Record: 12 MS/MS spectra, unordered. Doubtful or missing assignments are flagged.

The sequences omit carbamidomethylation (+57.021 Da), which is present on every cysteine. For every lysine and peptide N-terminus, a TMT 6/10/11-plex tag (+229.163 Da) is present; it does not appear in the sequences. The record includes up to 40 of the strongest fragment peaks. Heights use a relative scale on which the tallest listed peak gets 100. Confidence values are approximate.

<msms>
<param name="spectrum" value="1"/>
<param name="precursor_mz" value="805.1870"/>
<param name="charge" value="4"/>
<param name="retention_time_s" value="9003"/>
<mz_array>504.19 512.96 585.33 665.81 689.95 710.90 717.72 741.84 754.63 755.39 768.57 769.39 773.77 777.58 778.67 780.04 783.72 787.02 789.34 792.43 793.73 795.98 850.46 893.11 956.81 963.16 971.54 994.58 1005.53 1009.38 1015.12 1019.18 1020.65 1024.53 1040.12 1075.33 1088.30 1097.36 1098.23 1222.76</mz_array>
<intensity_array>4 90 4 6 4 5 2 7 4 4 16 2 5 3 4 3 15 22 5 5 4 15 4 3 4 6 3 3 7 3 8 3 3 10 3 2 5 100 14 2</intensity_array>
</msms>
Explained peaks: 585.33 = y(5); 1024.53 = y(9); 512.96 = y(9)++; 994.58 = b(7); 1222.76 = b(9) +LD; 1097.36 = b(15)++
What it could be:
* TPLPQIDLDKELQQDPGERPSPER selected as M+1, probability 0.90
Source protein: Serine/threonine-protein phosphatase 4 regulatory subunit 1 (Ppp4r1, Q8VI02)

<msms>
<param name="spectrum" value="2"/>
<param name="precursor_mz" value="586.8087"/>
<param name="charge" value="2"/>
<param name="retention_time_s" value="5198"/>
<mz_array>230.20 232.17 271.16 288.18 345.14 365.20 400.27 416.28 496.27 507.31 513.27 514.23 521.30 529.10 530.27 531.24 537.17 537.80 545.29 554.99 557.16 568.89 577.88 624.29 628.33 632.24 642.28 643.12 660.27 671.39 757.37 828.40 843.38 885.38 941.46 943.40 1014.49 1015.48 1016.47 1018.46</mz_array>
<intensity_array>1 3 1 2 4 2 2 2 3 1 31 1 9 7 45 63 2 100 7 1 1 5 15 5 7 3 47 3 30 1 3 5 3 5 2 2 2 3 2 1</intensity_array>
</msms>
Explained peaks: 288.18 = y(2) +LR; 416.28 = y(3) +Q; 531.24 = y(4) +D; 628.33 = y(5) +P; 545.29 = b(3) +AQ[Deamidated]D; 642.28 = b(4) +P; 757.37 = b(5) +D; 885.38 = b(6) +Q; 624.29 = b(4)-H2O; 577.88 = parent-H2O++; 643.12 = b(4) 13C
What it could be:
* AQ[Deamidated]DPDQLR, probability 0.50

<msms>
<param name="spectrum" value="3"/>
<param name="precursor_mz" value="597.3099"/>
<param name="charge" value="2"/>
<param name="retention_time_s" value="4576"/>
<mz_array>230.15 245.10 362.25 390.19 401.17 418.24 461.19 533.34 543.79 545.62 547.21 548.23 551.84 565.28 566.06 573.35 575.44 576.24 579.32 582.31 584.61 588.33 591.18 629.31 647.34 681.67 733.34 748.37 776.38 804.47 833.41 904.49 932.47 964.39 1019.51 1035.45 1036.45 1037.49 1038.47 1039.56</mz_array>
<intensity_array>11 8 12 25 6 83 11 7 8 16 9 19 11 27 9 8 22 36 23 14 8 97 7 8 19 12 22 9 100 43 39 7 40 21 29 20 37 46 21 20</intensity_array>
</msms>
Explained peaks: 418.24 = y(4); 547.21 = y(5) +E; 733.34 = y(7) +SV; 804.47 = y(8) +A; 390.19 = b(1) +C; 461.19 = b(2) +A; 548.23 = b(3) +S; 647.34 = b(4) +V; 776.38 = b(5) +E; 833.41 = b(6) +G; 932.47 = b(7) +V; 1019.51 = b(8) +S; 245.10 = y(2)-NH3; 401.17 = y(4)-NH3; 362.25 = a(1); 748.37 = a(5); 904.49 = a(7); 629.31 = b(4)-H2O or y(6)-NH3; 588.33 = parent-H2O++
What it could be:
* CASVEGVSR, probability 0.99
Source protein: Tyrosine--tRNA ligase, cytoplasmic (Yars1, Q4KM49)
Cleavage: one end was not made by the enzyme

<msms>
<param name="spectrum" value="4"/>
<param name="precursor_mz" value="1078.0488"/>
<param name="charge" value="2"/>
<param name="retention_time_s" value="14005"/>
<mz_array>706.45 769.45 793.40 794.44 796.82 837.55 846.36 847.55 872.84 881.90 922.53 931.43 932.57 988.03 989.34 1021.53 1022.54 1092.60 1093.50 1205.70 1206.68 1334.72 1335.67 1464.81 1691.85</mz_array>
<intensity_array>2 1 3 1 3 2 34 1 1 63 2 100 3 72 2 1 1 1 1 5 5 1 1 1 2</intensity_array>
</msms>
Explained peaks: 706.45 = b(4); 793.40 = b(5) +S; 1021.53 = b(7) +PM; 1092.60 = b(8) +A; 1205.70 = b(9) +I; 1334.72 = b(10) +E; 794.44 = b(5) 13C; 1206.68 = b(9) 13C
What it could be:
* QGQYSPMAIEEQVAVIY, probability 0.90
Cleavage: one end was not made by the enzyme

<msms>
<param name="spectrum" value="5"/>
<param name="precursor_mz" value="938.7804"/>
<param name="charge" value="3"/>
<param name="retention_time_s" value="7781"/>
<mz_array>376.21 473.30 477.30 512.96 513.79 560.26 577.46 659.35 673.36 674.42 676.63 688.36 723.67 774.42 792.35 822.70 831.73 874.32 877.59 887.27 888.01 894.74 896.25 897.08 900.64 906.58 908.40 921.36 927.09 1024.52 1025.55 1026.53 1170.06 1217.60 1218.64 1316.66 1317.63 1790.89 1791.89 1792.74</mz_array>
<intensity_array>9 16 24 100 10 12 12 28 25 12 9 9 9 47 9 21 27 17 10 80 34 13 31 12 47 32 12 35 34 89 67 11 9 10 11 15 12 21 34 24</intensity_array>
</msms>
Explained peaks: 376.21 = y(1) +K; 477.30 = y(2) +T; 673.36 = y(4) +PV; 1024.52 = y(7) +PSS[Phospho]; 512.96 = y(7)++; 577.46 = y(8)++ +E; 688.36 = b(4); 874.32 = b(6) +GE; 1217.60 = b(9) +NTQ; 1316.66 = b(10) +V; 723.67 = b(11)++ +E; 831.73 = b(13)++ +DT; 1790.89 = b(14) +E; 896.25 = b(14)++; 887.27 = b(14)-H2O++; 676.63 = y(10)-H2O++ or y(10)-NH3++; 906.58 = parent-H3PO4+++; 674.42 = y(4) 13C; 1025.55 = y(7) 13C; 1317.63 = b(10) 13C
What it could be:
* TEEVGENTQVEDTEPSS[Phospho]PVTK, probability 0.85
* TEEVGENTQVEDTEPS[Phospho]SPVTK, probability 0.10
The peaks do not settle the modification site.
Source protein: TP53-binding protein 1 (Tp53bp1, F1M842)

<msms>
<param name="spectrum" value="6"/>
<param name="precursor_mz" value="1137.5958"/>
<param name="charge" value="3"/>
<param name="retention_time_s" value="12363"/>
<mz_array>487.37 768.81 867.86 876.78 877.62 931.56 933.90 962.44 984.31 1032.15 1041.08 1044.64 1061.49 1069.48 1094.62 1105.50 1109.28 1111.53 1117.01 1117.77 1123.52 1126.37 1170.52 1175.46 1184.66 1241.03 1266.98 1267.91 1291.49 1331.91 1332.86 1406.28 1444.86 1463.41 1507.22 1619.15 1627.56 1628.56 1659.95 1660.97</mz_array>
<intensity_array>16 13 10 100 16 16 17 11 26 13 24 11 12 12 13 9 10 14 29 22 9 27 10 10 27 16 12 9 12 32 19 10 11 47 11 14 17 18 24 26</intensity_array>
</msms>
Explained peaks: 487.37 = y(4); 931.56 = y(8); 1044.64 = y(9) +I; 1444.86 = y(13); 1659.95 = y(15) +NT; 768.81 = b(9)++; 876.78 = b(11)++ +TD; 933.90 = b(12)++ +N; 984.31 = b(13)++ +T; 1069.48 = b(15)++ +LG; 1241.03 = b(18)++ +TEI; 1291.49 = b(19)++ +T; 1619.15 = b(25)++; 1175.46 = b(17)-H2O++; 1331.91 = y(21)++ or y(12); 1660.97 = y(15) 13C
What it could be:
* GLTFTEKWNTDNTLGTEITVEDQLAR, probability 0.90
Source protein: Non-selective voltage-gated ion channel VDAC1 (Vdac1, Q9Z2L0)
Cleavage: one end was not made by the enzyme

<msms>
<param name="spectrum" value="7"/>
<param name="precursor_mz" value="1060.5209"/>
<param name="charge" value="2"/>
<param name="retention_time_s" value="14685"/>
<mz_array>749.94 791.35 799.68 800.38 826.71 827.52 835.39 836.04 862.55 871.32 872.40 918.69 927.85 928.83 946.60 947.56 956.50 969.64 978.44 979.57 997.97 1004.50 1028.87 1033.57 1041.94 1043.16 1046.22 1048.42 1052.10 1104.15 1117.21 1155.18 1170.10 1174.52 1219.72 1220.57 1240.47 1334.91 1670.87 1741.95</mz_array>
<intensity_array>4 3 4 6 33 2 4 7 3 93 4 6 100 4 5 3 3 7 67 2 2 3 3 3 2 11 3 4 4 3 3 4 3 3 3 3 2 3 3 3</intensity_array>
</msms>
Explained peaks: 1174.52 = y(11); 799.68 = b(6); 946.60 = b(7) +F; 1219.72 = b(10) +DSA; 1334.91 = b(11) +D; 918.69 = a(7); 1033.57 = a(8); 947.56 = b(7) 13C; 1220.57 = b(10) 13C
What it could be:
* AQALDAFDSADYTAAITF, probability 0.60

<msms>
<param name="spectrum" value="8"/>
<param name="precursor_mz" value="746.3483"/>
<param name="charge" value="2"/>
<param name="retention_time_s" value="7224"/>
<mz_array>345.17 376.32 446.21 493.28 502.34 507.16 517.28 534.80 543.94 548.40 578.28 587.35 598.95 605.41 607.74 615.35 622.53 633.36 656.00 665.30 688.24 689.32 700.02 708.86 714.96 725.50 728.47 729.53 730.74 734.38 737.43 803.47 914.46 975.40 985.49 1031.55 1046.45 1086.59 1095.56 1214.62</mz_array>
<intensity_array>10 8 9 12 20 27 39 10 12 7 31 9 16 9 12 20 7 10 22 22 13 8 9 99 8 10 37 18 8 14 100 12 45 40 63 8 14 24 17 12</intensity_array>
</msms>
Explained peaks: 507.16 = y(5); 578.28 = y(6) +A; 975.40 = y(9) +PNW; 1046.45 = y(10) +A; 446.21 = b(2) +SE; 517.28 = b(3) +A; 728.47 = b(5) +PN; 914.46 = b(6) +W; 985.49 = b(7) +A; 1086.59 = b(8) +T; 1214.62 = b(9) +Q; 737.43 = parent-H2O++; 729.53 = b(5) 13C
What it could be:
* SEAPNWATQDSG, probability 0.99
Cleavage: one end was not made by the enzyme

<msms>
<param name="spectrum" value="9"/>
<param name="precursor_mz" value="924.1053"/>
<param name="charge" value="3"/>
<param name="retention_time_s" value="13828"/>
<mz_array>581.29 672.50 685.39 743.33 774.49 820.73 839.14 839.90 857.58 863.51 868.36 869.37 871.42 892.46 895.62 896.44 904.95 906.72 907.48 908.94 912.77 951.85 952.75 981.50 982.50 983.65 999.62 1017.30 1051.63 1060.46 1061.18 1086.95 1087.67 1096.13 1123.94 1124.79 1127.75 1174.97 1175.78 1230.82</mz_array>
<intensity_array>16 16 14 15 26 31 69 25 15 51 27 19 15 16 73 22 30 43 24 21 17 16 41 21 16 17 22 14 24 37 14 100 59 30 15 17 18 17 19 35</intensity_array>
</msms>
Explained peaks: 581.29 = y(5); 868.36 = y(8) +DTA; 981.50 = y(9) +L; 685.39 = b(4); 871.42 = b(6) +DA; 999.62 = b(7) +Q; 1127.75 = b(8) +Q; 774.49 = b(11)++ +CM[Oxidation]L; 839.14 = b(12)++ +E; 895.62 = b(13)++ +I; 1060.46 = b(16)++ +LDT; 1174.97 = b(19)++ +AGT; 869.37 = y(8) 13C; 982.50 = y(9) 13C
What it could be:
* QVEVDAQQCM[Oxidation]LEILDTAGTEQF, probability 0.90
Cleavage: one end was not made by the enzyme

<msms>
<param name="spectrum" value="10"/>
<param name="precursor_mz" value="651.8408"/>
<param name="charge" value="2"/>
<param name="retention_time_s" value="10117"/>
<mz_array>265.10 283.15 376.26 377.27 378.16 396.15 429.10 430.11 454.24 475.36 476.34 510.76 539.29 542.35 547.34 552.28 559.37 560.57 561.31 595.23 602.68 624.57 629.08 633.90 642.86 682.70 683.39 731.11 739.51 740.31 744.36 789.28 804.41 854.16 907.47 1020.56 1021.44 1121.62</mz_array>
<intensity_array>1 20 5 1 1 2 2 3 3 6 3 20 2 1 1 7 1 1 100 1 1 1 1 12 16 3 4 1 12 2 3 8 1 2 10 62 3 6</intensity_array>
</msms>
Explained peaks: 283.15 = y(2) +TY; 396.15 = y(3) +I; 542.35 = b(3) +ALQ; 744.36 = b(5) +SD; 907.47 = b(6) +Y; 1020.56 = b(7) +I; 1121.62 = b(8) +T; 642.86 = parent-H2O++; 1021.44 = b(7) 13C
What it could be:
* ALQSDYITY, probability 0.99
Source protein: Flavin-containing monooxygenase 1 (Fmo1, P36365)
Cleavage: one end was not made by the enzyme

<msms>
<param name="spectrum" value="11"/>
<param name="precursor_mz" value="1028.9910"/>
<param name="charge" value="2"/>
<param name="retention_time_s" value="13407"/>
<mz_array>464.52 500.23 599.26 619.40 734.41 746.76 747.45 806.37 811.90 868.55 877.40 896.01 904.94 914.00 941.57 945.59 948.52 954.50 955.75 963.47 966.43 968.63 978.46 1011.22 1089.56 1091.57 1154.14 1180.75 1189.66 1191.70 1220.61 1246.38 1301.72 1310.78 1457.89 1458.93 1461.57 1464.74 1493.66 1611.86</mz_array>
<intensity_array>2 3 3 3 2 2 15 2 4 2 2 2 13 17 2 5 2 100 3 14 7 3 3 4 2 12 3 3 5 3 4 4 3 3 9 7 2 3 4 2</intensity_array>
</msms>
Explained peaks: 966.43 = y(8); 619.40 = b(4); 877.40 = b(6) +EE; 978.46 = b(7) +T; 1091.57 = b(8) +I; 1220.61 = b(9) +E; 1464.74 = b(11) +DE; 1611.86 = b(12) +F; 948.52 = y(8)-H2O
What it could be:
* STNSEETIEDEFNTVL, probability 0.90
Source protein: Thioredoxin reductase 1, cytoplasmic (Txnrd1, O89049)
Cleavage: one end was not made by the enzyme

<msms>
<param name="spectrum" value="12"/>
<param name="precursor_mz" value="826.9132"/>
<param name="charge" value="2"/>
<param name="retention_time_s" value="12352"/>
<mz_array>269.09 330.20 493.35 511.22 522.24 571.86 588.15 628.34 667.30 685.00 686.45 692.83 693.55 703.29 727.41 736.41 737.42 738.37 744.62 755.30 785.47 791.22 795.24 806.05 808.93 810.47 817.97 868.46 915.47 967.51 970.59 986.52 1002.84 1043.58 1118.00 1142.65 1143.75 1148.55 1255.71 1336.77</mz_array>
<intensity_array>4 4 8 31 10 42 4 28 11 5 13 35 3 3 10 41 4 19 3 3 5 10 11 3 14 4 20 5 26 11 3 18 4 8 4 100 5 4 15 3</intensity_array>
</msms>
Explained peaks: 269.09 = y(2) +SY; 511.22 = y(4) +LE; 667.30 = y(6) +GV; 738.37 = y(7) +A; 1336.77 = y(13); 915.47 = b(7); 986.52 = b(8) +A; 1043.58 = b(9) +G; 1142.65 = b(10) +V; 1255.71 = b(11) +L; 493.35 = y(4)-H2O; 817.97 = parent-H2O++; 1143.75 = b(10) 13C
What it could be:
* SPSAEDVAGVLESY, probability 0.99
Source protein: 3-hydroxyisobutyryl-CoA hydrolase, mitochondrial (Hibch, Q5XIE6)
Cleavage: one end was not made by the enzyme

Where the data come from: Sample species: Rattus norvegicus. Proteolysis was carried out with trypsin. These are CID spectra acquired on Orbitrap Fusion Lumos. Low-resolution MS/MS; allow 0.5 m/z on fragment masses.